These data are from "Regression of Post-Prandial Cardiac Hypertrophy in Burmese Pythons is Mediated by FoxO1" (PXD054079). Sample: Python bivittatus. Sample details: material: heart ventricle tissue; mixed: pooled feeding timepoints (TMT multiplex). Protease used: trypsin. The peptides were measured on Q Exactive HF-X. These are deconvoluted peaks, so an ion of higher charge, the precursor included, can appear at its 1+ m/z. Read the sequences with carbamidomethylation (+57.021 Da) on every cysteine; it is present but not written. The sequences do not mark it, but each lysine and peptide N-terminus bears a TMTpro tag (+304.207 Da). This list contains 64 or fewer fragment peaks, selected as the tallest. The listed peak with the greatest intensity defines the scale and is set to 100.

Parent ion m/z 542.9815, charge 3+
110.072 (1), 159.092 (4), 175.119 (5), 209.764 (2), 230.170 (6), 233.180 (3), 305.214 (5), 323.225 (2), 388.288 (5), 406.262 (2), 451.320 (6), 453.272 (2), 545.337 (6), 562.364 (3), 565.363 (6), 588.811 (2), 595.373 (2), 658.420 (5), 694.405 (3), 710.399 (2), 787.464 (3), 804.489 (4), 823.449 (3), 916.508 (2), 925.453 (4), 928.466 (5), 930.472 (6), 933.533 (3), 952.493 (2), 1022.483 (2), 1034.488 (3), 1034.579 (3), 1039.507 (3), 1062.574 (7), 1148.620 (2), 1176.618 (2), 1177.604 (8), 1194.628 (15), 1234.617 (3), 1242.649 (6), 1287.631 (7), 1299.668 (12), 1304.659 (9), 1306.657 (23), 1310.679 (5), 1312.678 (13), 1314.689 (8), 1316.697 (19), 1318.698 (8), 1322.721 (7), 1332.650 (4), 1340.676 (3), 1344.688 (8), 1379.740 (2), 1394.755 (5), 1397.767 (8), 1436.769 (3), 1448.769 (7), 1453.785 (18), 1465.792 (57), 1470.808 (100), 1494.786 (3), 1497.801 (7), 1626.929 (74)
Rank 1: TRIEEENK (90%)
PTMs: only the fixed ones
Chemical formula: C57[13C]14H121N15[15N]4O23
Precursor mass error: -0.4 ppm
Matched intensity: 25%
Cleavages seen: 7 of 7
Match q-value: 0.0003
Species: Python bivittatus
Residues the ladder does not order: none
Ion assignments:
305.214 → whole tag
406.262 → b1
451.320 → y1
545.337 → b2-NH3
562.364 → b2
565.363 → y2
588.811 → b7++
658.420 → b3-NH3
694.405 → y3
787.464 → b4-NH3
804.489 → b4
823.449 → y4
916.508 → b5-NH3
933.533 → b5
952.493 → y5
1034.579 → a6
1062.574 → b6
1148.620 → a7
1176.618 → b7
1626.929 → precursor